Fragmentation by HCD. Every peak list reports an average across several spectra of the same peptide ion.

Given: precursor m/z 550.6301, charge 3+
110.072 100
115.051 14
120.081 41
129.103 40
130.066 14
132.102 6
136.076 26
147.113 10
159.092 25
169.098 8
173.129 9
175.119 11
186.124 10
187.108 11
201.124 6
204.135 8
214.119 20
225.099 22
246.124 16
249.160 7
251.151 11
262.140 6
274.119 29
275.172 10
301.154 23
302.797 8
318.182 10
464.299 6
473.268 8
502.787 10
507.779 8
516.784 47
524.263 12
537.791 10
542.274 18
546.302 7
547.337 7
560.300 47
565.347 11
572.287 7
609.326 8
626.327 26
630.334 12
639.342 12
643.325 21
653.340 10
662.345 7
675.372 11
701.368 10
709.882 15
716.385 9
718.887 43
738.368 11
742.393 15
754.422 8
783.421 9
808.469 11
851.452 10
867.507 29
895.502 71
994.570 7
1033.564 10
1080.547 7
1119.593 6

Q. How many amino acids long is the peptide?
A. Number of residues: 16.

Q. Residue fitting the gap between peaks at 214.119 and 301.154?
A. Gap 87.035: serine (S), residue mass 87.032.

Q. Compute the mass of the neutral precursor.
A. The neutral mass is 1648.868 Da, from (m/z − 1.00728) × 3.

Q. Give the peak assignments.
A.
mz,ion
132.102,y1
318.182,y2
542.274,y4
754.422,y6
1080.547,y10
675.372,y12²⁺
718.887,y13²⁺
115.051,b2
214.119,b3
301.154,b4
524.263,y4-H2O
709.882,y13-H2O²⁺
546.302,b12-NH3²⁺
186.124,a3
110.072,Imm-H
159.092,Imm-W

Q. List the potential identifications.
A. GGVSLRPGDGVIHSWL (high)

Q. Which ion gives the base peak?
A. You are looking at Imm-H at m/z 110.072, which corresponds to the immonium ion of histidine.